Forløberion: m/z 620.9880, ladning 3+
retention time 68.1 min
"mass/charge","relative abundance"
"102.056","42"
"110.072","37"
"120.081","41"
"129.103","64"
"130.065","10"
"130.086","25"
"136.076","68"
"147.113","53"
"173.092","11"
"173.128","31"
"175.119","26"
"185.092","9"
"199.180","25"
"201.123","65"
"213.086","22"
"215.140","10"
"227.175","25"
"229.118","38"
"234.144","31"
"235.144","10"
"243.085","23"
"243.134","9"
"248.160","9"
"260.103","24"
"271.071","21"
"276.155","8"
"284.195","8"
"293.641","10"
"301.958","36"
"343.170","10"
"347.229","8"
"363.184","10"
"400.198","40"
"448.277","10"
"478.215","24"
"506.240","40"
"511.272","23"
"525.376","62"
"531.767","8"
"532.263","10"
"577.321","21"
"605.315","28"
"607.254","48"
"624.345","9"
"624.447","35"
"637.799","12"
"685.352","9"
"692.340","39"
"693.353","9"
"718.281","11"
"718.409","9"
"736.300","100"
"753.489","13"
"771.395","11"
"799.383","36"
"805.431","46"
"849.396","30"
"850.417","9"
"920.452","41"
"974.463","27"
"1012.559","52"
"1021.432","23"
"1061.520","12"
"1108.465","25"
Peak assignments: 147.113 = y1+, 234.144 = y2+, 363.184 = y3+, 478.215 = y4+, 607.254 = y5+, 736.300 = y6+, 849.396 = y7+, 1021.432 = y9+, 1108.465 = y10+, 525.376 = b5+, 624.447 = b6+, 753.489 = b7+, 1012.559 = b10+, 129.103 = y1-H2O+, 130.086 = y1-NH3+, 173.092 = y3-H2O++, 718.281 = y6-H2O+, 284.195 = int(ILG), 102.056 = imm. E
Ranking:
1) KILGIVESGDIEEDESK - almost certain
Calculated monoisotopic mass: 1859.9364 Da; Mass error: +3.1 ppm; Observed mass: 1859.942 Da; Residues the ladder does not order: K1-I5, G9-D10

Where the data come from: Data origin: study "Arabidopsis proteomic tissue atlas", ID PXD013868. Sampled organism(s): Arabidopsis thaliana. Sample details: strain: Columbia-0; genotype: wild type. Proteins were digested with trypsin. The peptide ions were fragmented by HCD; the mass spectrometer was Q Exactive HF.